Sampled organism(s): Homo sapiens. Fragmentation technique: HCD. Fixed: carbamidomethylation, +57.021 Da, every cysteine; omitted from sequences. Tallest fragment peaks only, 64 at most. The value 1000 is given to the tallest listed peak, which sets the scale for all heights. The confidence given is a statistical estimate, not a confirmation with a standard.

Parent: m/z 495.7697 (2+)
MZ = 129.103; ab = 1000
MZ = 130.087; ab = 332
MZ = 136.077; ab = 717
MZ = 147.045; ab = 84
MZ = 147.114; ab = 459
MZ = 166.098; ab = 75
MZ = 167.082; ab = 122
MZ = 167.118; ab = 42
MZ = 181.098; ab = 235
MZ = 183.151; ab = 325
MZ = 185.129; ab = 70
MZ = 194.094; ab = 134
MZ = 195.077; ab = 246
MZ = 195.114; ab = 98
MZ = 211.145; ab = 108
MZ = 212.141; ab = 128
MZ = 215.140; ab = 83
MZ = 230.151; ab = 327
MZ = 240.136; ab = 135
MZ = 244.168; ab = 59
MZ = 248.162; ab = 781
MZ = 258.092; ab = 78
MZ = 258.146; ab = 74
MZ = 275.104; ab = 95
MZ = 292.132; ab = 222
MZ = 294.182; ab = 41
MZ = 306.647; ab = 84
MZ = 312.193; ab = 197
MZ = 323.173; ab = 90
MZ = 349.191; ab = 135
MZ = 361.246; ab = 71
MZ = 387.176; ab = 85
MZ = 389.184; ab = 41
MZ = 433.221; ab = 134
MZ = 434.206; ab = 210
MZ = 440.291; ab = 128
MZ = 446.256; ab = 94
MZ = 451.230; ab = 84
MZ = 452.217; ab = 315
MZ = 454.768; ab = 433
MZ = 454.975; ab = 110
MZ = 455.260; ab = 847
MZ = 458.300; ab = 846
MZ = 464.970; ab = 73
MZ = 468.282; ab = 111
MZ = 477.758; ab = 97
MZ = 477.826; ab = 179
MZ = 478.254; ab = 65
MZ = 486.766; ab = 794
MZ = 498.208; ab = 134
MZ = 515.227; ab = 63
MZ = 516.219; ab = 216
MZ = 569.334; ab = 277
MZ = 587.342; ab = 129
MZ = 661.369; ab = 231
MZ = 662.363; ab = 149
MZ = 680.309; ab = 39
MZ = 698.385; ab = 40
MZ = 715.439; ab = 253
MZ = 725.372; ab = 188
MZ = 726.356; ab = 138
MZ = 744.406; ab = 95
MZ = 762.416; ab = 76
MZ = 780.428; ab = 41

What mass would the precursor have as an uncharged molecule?
989.525 Da, obtained as 2 × (m/z − 1.00728).

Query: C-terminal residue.
Lysine, written K.

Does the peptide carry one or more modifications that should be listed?
Yes. What should be reported: oxidation on M2.

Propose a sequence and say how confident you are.
QM[Oxidation]KEPITK
Probability: 0.99

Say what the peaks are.
129.103 y1-H2O
458.300 y4
486.766 precursor-H2O²⁺
248.162 y2
147.114 y1
130.087 y1-NH3
230.151 y2-H2O
569.334 y5-H2O
715.439 y6
516.219 b4-NH3
312.193 internal PIT
725.372 b6-H2O
726.356 b6-NH3
587.342 y5
440.291 y4-H2O
468.282 internal KEPI
387.176 b3-NH3
306.647 b5-H2O²⁺
258.092 b2-H2O
361.246 y3
515.227 b4-H2O
780.428 b7-CH4SO
294.182 internal PIT-H2O